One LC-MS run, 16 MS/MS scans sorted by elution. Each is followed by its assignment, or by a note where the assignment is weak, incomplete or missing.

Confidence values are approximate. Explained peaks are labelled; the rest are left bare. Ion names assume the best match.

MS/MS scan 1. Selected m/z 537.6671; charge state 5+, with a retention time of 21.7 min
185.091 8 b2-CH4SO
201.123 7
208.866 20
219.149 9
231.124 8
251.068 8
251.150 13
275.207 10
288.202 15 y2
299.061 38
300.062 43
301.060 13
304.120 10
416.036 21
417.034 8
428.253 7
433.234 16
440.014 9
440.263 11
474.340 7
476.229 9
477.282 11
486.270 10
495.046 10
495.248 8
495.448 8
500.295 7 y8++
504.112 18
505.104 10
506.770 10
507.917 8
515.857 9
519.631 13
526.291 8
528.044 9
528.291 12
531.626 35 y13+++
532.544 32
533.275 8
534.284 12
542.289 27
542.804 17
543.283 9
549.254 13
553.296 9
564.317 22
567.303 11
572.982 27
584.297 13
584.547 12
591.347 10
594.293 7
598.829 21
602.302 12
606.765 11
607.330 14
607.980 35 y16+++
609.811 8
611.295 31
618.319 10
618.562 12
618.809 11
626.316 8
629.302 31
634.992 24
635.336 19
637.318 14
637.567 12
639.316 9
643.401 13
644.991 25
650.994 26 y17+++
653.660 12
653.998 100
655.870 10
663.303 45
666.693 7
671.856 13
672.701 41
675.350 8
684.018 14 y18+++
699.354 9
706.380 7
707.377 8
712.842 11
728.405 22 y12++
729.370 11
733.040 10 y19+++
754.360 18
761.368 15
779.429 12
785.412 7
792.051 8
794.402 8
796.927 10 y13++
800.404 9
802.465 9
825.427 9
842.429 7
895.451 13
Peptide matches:
  M(ox)TTHFVEGGDHGNREDKINQLIR via the M+1 peak (0.40)
  something unlisted (0.60)

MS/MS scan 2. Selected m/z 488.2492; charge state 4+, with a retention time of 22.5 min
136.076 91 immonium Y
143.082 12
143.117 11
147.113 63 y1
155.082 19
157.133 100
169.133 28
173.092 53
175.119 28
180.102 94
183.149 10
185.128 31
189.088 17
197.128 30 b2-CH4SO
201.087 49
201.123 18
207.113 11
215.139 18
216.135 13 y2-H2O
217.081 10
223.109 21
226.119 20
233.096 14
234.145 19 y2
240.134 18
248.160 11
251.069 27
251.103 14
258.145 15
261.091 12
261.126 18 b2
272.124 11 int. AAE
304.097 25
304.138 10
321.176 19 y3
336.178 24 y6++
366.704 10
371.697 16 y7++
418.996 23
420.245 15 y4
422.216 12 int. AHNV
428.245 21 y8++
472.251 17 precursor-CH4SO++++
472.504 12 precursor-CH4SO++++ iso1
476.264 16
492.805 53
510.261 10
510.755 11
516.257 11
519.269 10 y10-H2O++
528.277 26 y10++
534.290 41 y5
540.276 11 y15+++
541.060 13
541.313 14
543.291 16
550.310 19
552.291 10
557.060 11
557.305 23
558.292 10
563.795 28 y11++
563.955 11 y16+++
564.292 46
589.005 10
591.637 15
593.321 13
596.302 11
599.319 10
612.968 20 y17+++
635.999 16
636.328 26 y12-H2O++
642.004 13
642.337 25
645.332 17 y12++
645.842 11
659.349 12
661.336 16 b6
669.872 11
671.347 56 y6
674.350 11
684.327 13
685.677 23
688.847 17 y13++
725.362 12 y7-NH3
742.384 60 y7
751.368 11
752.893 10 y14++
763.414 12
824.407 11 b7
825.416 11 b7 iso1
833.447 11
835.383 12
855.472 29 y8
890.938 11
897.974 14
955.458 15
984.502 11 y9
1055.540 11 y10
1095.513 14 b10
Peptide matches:
  LM(ox)ANKSYAAEIAHNVSSK (0.99)

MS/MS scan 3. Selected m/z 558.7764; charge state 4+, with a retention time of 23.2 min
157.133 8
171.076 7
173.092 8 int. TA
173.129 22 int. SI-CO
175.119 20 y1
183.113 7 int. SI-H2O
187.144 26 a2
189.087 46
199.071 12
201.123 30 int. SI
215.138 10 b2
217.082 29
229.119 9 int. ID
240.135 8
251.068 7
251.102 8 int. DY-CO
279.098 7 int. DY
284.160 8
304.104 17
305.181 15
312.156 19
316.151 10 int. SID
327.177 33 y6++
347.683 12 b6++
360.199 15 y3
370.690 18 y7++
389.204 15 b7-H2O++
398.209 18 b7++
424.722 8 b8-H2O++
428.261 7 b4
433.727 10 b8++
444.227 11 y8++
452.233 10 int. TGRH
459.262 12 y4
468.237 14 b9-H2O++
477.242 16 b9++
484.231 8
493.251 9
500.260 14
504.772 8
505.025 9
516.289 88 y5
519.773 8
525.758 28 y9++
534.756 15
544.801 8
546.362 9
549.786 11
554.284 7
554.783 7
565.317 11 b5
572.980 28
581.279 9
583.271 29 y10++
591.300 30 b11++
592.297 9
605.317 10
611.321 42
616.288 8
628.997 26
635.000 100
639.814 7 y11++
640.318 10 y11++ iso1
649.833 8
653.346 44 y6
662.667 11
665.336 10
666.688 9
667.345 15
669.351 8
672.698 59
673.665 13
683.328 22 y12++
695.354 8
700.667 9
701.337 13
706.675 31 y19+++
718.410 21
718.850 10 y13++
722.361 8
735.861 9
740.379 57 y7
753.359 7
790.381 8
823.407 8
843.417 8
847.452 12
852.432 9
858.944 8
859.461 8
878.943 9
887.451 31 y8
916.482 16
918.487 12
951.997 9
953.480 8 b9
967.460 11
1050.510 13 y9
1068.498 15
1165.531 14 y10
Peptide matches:
  LTGRHETASIDYFSHGVANR via the M+1 peak (0.99)

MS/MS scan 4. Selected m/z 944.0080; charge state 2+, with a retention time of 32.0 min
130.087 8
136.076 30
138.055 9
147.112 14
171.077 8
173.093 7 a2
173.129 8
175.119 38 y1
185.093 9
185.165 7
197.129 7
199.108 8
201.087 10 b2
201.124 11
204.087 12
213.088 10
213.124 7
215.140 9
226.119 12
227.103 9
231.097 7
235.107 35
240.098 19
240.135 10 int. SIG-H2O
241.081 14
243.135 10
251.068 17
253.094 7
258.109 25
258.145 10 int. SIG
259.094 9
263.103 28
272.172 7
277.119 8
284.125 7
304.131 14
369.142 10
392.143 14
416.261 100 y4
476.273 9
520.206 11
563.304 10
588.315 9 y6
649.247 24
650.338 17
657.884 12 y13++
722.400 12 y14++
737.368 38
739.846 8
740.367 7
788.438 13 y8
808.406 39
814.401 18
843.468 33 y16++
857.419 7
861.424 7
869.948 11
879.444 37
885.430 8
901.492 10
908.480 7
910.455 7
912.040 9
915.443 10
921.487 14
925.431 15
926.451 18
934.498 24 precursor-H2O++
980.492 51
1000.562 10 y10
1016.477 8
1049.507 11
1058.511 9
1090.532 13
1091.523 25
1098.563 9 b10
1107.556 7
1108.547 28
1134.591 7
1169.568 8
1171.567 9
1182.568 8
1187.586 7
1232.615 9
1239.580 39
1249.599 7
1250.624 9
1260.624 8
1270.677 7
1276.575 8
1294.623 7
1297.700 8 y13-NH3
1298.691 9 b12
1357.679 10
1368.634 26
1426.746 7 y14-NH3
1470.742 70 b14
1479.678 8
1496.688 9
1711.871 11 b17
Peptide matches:
  AELEETGRVLSIGDGIAR via the M+1 peak (0.80)
  something unlisted (0.20)

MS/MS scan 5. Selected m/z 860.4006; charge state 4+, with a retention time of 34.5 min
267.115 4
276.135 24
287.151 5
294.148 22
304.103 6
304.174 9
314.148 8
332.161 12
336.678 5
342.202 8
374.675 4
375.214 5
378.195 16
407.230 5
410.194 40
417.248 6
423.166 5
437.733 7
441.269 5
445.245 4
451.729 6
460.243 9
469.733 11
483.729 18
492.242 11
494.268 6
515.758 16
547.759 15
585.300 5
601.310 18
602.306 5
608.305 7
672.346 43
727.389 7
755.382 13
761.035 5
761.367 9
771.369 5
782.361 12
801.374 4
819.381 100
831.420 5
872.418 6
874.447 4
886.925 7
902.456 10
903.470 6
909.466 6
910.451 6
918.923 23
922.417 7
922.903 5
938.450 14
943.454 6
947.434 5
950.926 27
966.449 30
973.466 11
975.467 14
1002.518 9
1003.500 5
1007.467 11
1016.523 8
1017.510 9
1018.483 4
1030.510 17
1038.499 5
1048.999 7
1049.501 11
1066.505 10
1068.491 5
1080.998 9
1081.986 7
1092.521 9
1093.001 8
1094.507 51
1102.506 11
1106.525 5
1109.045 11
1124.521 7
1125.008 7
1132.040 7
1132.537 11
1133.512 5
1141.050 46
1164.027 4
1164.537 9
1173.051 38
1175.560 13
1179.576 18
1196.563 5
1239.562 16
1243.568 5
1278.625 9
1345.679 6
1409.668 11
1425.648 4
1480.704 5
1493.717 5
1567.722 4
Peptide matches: no reliable match

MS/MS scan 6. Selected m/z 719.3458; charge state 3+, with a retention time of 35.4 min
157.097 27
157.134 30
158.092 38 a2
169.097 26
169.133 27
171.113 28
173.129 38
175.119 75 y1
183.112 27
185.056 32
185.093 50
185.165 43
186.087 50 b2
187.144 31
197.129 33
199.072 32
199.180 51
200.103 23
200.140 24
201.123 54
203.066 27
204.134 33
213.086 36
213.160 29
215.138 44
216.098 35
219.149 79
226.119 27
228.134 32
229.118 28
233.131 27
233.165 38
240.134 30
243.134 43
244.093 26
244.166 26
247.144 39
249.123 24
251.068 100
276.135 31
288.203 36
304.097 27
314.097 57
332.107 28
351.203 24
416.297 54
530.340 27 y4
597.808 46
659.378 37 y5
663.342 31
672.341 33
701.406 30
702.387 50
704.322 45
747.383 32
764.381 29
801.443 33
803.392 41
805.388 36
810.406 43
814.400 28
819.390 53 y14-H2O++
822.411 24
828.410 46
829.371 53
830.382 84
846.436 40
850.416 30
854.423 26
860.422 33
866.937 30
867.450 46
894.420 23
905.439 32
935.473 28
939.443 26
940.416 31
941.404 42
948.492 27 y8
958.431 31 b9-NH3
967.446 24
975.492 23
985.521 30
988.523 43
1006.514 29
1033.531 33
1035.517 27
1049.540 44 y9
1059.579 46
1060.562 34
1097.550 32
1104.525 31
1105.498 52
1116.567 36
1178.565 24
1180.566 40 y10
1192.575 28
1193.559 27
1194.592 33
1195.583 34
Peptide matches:
  NATNVEQAFMTM(ox)AAEIKNR via the M+1 peak (0.75)
  NATN(deam)VEQAFMTM(ox)AAEIKNR (0.05)
  something unlisted (0.20)

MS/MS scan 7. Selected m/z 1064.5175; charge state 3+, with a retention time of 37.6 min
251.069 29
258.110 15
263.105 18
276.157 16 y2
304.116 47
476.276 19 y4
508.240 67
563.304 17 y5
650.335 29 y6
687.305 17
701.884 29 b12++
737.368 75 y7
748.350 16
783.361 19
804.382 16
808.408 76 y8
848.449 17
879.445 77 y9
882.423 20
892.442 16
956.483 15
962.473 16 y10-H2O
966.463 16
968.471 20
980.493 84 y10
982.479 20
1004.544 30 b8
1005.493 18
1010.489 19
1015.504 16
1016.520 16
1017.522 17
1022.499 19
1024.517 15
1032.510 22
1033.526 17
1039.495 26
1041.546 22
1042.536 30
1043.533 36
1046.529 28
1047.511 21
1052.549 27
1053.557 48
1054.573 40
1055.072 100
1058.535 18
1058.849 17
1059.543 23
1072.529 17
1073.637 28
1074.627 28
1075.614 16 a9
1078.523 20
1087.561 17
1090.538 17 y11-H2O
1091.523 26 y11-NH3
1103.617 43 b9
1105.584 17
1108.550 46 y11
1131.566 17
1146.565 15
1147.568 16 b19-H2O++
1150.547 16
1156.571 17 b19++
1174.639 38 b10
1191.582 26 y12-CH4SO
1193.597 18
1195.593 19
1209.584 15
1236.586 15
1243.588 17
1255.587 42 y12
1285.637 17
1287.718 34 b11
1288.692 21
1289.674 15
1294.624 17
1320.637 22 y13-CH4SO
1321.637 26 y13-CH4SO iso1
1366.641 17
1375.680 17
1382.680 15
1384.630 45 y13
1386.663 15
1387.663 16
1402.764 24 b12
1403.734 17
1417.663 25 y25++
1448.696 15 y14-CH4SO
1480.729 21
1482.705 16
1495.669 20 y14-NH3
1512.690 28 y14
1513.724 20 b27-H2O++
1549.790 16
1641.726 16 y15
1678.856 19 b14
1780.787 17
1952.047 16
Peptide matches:
  DIKEKLNYVALDFEQEM(ox)QTAASSSSLEK via the M+1 peak (0.99)

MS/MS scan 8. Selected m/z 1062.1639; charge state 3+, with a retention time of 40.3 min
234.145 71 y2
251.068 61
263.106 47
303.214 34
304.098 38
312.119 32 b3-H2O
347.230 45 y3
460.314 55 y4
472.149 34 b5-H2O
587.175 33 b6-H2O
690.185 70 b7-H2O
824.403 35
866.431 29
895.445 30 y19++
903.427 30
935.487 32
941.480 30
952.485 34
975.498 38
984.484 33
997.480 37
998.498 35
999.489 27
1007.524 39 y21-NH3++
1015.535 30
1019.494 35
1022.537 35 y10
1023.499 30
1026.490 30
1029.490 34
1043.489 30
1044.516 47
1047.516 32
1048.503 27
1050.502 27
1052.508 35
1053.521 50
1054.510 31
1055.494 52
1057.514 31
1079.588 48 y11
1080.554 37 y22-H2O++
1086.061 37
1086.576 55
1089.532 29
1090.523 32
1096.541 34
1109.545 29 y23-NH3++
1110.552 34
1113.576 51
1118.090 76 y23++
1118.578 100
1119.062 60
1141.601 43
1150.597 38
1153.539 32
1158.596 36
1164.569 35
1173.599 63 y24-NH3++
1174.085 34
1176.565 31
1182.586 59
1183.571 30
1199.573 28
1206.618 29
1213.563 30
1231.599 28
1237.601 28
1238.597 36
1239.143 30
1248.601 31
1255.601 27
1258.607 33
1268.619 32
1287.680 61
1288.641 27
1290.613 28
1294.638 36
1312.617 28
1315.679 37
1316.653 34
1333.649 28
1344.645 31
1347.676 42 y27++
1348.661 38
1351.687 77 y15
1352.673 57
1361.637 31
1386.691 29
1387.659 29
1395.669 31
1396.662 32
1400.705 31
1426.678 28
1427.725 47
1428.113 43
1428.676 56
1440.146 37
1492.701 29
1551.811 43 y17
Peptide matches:
  EAEGCDCLQGFQLTHSLGGGTGSGM[+15.9949]GTLLISK via the M+1 peak (0.45)
  EAEGCDCLQGFQ[+0.9840]LTHSLGGGTGSGM[+15.9949]GTLLISK (0.20)
  EAEGCDCLQ[+0.9840]GFQLTHSLGGGTGSGM[+15.9949]GTLLISK (0.20)
  something unlisted (0.15)

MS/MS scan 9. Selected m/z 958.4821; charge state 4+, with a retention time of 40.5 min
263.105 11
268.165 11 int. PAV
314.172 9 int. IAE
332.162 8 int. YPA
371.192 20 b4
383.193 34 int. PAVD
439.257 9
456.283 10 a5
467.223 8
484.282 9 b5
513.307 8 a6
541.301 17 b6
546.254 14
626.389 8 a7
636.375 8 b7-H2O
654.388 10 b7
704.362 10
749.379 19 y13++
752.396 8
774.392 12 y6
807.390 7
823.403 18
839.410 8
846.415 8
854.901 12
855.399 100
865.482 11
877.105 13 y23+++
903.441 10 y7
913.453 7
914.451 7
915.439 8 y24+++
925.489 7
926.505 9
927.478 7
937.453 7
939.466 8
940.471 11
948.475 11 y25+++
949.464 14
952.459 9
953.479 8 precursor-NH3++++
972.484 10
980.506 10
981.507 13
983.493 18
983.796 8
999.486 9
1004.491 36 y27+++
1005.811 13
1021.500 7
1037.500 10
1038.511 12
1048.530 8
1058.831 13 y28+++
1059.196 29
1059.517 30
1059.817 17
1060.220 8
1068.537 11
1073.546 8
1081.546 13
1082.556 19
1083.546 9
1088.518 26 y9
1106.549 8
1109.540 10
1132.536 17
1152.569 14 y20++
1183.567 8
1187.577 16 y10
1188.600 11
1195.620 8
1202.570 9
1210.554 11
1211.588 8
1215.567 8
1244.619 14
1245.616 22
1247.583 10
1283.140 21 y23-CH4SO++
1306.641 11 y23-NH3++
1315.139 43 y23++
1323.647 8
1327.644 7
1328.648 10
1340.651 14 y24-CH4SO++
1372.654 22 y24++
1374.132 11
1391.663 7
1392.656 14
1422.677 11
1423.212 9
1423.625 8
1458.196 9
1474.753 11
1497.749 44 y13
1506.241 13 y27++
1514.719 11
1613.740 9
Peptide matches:
  GIAELGIYPAVDPLDSTSRIM(ox)DPNVVGQEHYEVAR via the M+3 peak (0.90)

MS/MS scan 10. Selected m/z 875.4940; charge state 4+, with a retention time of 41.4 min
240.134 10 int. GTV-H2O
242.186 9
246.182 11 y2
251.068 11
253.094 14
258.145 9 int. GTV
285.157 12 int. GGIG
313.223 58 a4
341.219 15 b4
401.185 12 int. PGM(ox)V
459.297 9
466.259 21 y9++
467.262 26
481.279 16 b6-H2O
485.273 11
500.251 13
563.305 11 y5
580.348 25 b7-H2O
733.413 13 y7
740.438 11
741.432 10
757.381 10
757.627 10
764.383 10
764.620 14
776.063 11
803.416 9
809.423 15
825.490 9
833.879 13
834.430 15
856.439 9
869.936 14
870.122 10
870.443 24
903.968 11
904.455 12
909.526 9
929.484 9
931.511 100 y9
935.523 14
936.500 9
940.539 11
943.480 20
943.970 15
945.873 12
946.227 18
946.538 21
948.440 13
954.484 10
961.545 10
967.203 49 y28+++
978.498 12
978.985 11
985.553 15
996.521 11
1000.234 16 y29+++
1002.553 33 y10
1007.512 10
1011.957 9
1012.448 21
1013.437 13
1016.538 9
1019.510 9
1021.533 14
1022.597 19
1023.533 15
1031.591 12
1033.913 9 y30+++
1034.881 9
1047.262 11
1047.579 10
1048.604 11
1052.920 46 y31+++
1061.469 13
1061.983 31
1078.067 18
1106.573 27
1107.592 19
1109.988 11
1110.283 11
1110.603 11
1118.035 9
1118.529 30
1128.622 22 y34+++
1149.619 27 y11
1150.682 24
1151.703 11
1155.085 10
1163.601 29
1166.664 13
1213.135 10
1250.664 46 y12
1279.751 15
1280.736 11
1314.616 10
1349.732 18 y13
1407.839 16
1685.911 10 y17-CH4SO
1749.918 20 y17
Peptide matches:
  IGGIGTVPVGRVETGILKPGM(ox)VVTFAPTGLSTEVK via the M+2 peak (0.55)
  IGGIGTVPVGRVETGILKP(ox)GMVVTFAPTGLSTEVK via the M+2 peak (0.35)

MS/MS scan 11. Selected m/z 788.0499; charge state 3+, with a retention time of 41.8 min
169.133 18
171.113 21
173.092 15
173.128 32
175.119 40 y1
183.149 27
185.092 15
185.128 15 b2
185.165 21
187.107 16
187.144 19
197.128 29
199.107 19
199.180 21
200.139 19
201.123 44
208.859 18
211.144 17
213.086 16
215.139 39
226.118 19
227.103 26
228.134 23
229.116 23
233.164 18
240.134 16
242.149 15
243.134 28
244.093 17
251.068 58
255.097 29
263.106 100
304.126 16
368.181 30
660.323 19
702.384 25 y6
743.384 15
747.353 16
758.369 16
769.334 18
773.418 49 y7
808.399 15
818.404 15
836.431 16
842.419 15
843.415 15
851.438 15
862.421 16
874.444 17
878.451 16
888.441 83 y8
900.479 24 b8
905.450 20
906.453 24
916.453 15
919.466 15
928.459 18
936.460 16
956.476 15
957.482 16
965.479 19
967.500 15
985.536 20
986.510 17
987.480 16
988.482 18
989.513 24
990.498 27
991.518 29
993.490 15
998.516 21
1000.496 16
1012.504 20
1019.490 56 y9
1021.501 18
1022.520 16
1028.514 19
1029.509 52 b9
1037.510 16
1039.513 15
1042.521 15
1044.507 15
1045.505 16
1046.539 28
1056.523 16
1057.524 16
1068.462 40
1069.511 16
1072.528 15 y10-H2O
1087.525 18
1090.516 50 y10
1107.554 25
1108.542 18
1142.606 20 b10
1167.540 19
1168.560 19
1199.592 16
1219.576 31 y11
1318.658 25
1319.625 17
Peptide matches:
  ALKDLTEEEIEAMDADDILAR via the M+1 peak (0.99)

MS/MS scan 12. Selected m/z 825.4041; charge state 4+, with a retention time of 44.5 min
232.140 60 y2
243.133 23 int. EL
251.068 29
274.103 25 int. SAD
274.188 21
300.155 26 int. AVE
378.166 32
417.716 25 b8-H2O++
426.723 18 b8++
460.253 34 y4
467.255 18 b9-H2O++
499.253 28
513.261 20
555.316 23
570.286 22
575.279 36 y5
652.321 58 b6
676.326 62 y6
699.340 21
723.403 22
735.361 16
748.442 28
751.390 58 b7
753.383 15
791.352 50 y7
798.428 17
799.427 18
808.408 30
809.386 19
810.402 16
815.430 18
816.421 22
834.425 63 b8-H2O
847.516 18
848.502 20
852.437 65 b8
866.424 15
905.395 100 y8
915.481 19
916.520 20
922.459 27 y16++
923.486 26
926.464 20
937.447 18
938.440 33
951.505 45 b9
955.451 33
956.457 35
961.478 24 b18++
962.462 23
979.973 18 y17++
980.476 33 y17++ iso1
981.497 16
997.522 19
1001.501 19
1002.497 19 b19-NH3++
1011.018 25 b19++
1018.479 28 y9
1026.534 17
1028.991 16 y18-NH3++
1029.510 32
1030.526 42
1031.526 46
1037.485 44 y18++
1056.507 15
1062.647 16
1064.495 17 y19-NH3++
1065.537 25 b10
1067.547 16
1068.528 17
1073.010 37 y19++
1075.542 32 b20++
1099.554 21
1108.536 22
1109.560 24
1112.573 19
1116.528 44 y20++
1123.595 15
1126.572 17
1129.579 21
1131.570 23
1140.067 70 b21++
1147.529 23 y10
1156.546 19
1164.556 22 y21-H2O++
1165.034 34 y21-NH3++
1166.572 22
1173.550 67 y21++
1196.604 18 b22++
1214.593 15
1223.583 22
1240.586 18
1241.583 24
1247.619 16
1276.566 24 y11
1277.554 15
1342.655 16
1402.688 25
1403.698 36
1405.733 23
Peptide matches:
  SRGFGFVTVNSADDIQRAVEELNDTDLDGR via the M+2 peak (0.99)

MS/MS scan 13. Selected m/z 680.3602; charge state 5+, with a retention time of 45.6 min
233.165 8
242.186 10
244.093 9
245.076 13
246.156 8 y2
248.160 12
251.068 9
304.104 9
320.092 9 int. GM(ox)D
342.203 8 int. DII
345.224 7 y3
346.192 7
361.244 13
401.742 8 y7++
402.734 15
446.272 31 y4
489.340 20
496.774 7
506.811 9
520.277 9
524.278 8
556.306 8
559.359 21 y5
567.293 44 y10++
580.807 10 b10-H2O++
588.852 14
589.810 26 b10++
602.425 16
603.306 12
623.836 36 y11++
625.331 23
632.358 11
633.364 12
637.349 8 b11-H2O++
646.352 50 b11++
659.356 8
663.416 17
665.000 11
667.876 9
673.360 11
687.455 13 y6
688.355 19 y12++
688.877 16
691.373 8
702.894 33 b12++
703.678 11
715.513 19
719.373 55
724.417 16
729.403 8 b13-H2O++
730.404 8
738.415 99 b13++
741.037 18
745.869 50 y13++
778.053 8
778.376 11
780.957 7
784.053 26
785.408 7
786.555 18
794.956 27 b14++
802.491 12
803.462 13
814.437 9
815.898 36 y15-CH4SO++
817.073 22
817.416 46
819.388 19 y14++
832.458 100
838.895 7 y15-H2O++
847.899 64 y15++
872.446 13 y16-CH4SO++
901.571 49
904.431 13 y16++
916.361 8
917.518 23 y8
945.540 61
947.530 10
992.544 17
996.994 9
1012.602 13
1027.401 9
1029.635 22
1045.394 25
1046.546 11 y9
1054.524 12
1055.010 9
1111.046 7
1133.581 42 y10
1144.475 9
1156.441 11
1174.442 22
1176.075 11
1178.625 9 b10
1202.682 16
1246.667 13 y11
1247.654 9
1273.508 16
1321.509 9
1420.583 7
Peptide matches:
  ILQDHKSLQDIIAILGM(ox)DELSEDDKLTVAR via the M+2 peak (0.99)

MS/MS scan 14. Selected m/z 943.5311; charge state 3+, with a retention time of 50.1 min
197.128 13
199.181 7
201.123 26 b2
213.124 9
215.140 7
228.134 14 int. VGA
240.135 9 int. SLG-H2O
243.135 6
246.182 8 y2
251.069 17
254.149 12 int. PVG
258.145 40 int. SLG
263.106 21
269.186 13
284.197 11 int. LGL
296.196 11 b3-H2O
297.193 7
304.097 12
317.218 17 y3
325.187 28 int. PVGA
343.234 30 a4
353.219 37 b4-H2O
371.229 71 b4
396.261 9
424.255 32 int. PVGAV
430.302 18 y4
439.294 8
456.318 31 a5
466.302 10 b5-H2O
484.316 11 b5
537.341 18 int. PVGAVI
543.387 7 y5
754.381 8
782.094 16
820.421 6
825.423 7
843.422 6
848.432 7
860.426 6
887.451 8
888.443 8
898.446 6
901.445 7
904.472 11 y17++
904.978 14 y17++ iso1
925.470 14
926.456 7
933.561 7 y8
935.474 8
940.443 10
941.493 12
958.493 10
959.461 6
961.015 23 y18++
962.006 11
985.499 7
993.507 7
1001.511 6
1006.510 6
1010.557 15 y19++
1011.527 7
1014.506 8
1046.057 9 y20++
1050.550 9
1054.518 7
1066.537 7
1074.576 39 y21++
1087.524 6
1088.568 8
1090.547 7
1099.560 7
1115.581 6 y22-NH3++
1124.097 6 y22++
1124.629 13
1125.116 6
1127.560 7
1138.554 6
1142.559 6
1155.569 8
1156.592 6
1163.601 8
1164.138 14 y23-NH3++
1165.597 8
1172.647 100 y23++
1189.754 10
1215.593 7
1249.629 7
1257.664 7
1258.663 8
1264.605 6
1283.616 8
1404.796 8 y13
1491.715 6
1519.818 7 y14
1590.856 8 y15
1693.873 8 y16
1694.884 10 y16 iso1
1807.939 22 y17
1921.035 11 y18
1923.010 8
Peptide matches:
  ISLGLPVGAVINCADNTGAKNLYIIAVK via the M+1 peak (0.90)

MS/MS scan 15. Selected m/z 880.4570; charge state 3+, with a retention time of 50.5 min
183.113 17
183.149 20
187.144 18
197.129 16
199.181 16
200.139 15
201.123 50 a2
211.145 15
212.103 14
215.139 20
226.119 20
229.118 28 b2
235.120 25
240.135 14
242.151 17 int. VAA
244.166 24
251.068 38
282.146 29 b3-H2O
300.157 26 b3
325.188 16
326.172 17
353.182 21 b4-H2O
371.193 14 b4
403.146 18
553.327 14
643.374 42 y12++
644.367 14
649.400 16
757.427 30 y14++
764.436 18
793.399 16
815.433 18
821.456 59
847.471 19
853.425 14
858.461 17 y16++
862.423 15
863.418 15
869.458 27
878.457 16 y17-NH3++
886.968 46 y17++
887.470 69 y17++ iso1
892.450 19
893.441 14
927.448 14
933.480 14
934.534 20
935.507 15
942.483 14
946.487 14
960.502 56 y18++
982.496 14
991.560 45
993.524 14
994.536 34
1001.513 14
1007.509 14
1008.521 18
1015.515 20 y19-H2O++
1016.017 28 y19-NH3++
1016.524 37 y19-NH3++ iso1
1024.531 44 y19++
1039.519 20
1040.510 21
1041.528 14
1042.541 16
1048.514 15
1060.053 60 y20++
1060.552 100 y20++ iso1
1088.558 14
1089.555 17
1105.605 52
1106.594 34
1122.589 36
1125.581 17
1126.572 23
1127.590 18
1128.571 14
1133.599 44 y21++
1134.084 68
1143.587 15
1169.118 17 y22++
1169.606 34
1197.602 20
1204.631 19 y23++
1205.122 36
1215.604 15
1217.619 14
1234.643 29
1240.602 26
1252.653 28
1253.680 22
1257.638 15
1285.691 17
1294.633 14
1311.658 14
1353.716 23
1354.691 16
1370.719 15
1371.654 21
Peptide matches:
  EVAAFAQFGSDLDAATQSLLNRGVR via the M+3 peak (0.90)

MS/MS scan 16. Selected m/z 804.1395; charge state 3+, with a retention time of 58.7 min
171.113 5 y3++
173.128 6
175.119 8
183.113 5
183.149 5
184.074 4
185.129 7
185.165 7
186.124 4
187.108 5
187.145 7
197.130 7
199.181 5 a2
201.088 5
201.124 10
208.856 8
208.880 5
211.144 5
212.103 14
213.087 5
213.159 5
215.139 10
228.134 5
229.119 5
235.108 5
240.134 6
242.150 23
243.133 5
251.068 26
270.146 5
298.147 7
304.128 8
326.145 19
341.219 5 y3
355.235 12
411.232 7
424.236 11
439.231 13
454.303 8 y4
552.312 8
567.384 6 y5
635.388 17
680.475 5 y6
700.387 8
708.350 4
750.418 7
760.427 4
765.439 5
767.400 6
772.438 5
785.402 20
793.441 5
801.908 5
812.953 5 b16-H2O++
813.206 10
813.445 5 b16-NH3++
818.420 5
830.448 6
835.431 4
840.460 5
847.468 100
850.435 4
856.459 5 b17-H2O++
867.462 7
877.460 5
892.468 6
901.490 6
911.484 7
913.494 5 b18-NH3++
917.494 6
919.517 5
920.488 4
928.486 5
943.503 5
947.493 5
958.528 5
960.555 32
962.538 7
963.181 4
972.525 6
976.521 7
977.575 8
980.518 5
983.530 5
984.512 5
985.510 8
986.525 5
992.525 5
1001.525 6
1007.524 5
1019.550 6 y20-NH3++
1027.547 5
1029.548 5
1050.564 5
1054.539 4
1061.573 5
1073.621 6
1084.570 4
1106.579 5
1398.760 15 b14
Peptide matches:
  LIKSLEAARGNGTSMISLIIPPK via the M+1 peak (0.40)
  LIKSLEAARGN(deam)GTSMISLIIPPK (0.10)
  something unlisted (0.50)

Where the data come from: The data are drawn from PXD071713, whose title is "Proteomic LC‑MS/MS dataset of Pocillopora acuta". Sampled organism(s): Pocillopora acuta. Proteolysis: trypsin. Spectra were acquired by HCD fragmentation; the instrument was Q Exactive HF.